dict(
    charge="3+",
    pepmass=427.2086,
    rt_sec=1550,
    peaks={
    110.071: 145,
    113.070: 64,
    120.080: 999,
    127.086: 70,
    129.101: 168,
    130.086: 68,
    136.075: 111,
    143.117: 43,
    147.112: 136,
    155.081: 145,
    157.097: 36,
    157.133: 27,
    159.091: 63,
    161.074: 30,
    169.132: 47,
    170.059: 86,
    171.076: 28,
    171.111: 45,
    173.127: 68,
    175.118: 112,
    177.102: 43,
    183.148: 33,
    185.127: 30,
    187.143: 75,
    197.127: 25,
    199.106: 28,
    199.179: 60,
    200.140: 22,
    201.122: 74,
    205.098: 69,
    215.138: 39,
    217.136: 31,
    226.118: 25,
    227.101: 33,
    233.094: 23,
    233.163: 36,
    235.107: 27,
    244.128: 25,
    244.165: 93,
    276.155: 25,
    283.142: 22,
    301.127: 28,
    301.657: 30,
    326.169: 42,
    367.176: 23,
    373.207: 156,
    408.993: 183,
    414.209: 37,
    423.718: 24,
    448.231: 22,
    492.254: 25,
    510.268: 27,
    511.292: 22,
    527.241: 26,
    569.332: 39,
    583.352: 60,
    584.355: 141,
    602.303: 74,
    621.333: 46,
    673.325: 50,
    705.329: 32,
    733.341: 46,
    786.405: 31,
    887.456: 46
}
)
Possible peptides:
#1 FGGMTIYHPEK [confident]
Calculated monoisotopic mass: 1278.6067 Da
Precursor mass error: -2.1 ppm
Explained intensity: 53%
Backbone bonds with an ion: 8 of 10
Neutral mass: 1278.604 Da
Identified fragments:
110.071,imm. H
120.080,imm. F
129.101,y1-H2O
130.086,y1-NH3
136.075,imm. Y
147.112,y1
177.102,a2
187.143,int. TI-CO
197.127,int. TI-H2O
199.106,int. PE-CO
205.098,b2
215.138,int. TI
227.101,int. PE
233.094,int. MT
276.155,y2
301.127,int. YH
373.207,y3
414.209,int. IYH
492.254,y4-H2O
510.268,y4
673.325,y5
786.405,y6
887.456,y7

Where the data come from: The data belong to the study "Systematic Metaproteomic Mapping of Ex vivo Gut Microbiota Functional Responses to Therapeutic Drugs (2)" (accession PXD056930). Ex vivo fecal microbiota cultured with drugs; proteins trypsin-digested; label-free nanoLC-MS/MS on C18 tip column, 1 h gradient, Orbitrap Exploris 480, DDA top-15 HCD. Conditions of this sample: organism: human gut metagenome; material: feces (ex vivo cultured gut microbiota). The enzyme used for digestion was trypsin. Fragmentation: HCD; instrument: Orbitrap Exploris 480.